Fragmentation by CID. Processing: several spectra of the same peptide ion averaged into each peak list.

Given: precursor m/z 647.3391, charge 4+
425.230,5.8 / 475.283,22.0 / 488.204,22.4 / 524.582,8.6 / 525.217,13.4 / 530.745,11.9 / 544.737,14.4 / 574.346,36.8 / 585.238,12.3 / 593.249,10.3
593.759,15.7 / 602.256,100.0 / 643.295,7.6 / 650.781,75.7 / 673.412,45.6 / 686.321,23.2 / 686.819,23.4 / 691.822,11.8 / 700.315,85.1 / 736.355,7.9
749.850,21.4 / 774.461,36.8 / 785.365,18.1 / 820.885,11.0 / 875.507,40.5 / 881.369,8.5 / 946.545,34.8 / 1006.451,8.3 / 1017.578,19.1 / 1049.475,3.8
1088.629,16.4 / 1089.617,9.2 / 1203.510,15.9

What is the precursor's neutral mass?
First m/z − 1.00728, then × 4: 2585.327 Da.

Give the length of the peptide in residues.
Number of residues: 26.

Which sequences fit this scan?
GGHAAMPHESIDPVVAAATTVVSLQK
P(correct): 0.99

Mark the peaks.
{"internal-IDPV": 425.23, "y4": 475.28, "b10++": 488.20, "b6": 525.22, "y5": 574.35, "b12-H2O++": 593.25, "b12++": 602.26, "b13++": 650.78, "y6": 673.41, "b14++": 700.32, "b15++": 749.85, "y7": 774.46, "b16++": 785.37, "b17++": 820.89, "y8": 875.51, "y9": 946.55, "y10": 1017.58, "b12": 1203.51}

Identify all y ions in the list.
y4, y5, y6, y7, y8, y9 and y10.

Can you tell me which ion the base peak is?
The signal at m/z 602.256 is annotated b12++: the first 12 residues (GGHAAMPHESID), charge 2+.

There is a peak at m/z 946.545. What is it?
m/z 946.545 is labelled y9, which refers to the last 9 residues (ATTVVSLQK), charge 1+.